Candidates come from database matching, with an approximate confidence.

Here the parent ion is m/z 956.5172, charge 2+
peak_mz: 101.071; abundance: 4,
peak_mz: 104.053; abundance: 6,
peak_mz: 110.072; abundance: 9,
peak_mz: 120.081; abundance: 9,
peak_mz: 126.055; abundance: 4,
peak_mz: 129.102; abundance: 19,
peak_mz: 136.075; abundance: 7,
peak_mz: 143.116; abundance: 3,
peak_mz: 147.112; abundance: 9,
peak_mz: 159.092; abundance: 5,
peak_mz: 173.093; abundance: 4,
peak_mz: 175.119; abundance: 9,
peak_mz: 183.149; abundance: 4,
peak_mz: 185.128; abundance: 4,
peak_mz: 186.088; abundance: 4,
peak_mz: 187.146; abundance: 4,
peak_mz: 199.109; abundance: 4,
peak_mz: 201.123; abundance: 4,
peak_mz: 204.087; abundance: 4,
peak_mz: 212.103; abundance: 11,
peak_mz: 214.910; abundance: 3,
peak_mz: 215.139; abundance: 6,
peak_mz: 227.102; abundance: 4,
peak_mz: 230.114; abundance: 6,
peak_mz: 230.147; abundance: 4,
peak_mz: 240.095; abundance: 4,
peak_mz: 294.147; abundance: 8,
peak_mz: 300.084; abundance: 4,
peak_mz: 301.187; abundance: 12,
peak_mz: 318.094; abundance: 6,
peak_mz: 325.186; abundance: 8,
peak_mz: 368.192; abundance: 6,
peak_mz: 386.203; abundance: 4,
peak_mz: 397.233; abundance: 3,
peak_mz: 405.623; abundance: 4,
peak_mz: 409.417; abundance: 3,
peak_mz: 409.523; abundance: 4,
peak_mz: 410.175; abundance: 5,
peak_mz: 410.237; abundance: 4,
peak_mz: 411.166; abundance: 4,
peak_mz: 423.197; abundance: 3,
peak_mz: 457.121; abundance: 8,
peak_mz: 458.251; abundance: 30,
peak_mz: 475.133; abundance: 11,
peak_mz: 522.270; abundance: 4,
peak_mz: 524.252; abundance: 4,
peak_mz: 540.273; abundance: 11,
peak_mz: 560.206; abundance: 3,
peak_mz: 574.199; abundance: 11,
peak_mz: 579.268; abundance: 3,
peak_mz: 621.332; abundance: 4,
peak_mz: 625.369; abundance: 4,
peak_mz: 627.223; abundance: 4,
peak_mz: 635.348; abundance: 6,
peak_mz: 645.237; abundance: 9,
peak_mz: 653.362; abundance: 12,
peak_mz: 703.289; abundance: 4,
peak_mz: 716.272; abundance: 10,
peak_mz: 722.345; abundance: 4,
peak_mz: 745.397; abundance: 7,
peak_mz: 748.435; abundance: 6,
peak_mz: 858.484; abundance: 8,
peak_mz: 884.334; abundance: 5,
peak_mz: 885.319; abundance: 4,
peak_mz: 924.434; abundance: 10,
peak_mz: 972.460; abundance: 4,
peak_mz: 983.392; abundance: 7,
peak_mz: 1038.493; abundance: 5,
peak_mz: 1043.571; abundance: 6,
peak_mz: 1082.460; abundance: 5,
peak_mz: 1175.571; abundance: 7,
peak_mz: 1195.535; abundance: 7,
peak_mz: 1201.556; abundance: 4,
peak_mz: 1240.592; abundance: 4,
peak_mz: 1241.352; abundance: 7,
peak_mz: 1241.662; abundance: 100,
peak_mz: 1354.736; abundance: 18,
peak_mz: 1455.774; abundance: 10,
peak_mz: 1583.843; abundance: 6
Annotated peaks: 101.071 is Imm-Q; 159.092 is Imm-W; 173.093 is b2; 175.119 is y1; 186.088 is int GQ; 199.109 is int PT; 201.123 is int LS; 212.103 is b3-H2O; 215.139 is int TL; 230.114 is b3; 368.192 is b5-H2O; 386.203 is b5; 458.251 is y3; 540.273 is b7-H2O; 621.332 is y11++; 653.362 is b8-H2O; 745.397 is y6; 858.484 is y7; 1043.571 is y9; 1241.662 is y11; 1354.736 is y12; 1455.774 is y13; 1583.843 is y15
Top candidate: ATGVGATLPTGQLSSIPWR
Match confidence: 99%
PTMs: none | Theoretical neutral mass: 1911.0214 Da | Matched intensity: 46% | Cleavages seen: 12 of 18 | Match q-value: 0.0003 | Measured neutral mass: 1911.020 Da

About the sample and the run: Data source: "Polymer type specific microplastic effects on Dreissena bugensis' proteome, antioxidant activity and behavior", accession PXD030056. Species: Dreissena rostriformis bugensis. Quagga mussels (Dreissena bugensis) were exposed for nine days to microplastic particles of polyamide, polyethylene terephthalate, polystyrene or polylactic acid, or to ground mussel shell as a natural particle control. Behaviour, antioxidant enzyme activity and the digestive gland proteome were compared between exposure groups. Proteolysis: trypsin. The mass spectrometer was Q Exactive HF-X.